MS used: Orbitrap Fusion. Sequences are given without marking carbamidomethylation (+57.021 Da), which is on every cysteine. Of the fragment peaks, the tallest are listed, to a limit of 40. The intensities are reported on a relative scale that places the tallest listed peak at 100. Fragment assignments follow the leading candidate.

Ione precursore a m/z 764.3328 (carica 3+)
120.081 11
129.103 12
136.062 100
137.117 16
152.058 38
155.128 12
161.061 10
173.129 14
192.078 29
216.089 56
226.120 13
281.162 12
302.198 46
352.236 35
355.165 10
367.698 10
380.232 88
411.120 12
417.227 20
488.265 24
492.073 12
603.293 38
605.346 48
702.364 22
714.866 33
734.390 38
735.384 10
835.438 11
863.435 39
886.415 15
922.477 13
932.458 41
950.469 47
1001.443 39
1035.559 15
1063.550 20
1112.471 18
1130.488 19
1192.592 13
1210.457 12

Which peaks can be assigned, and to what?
{"155.128": "y1 +K[+8.0142]", "302.198": "y2 +F", "417.227": "y3 +D", "488.265": "y4 +A", "603.293": "y5 +D", "702.364": "y6 +V", "281.162": "b2 +R[+10.0083]N", "380.232": "b3 +V", "605.346": "b5 +PQ", "734.390": "b6 +E", "367.698": "b6++", "863.435": "b7 +E", "950.469": "b8 +S", "1063.550": "b9 +L", "1192.592": "b10 +E", "137.117": "y1-H2O", "886.415": "y8-H3PO4", "1001.443": "y9-H3PO4", "1130.488": "y10-H3PO4", "1210.457": "y10-H2O", "932.458": "b8-H2O", "352.236": "a3", "835.438": "a7", "922.477": "a8", "1035.559": "a9", "226.120": "internal-PQ", "355.165": "internal-PQE", "120.081": "imm. F", "735.384": "b6 isotope"}

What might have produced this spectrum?
R[+10.0083]NVPQEESLEDS[+79.9663]DVDADFK[+8.0142]
Conf.: 99%

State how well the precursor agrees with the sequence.
Using the theoretical m/z of 764.3325, one obtains an error of +0.4 ppm.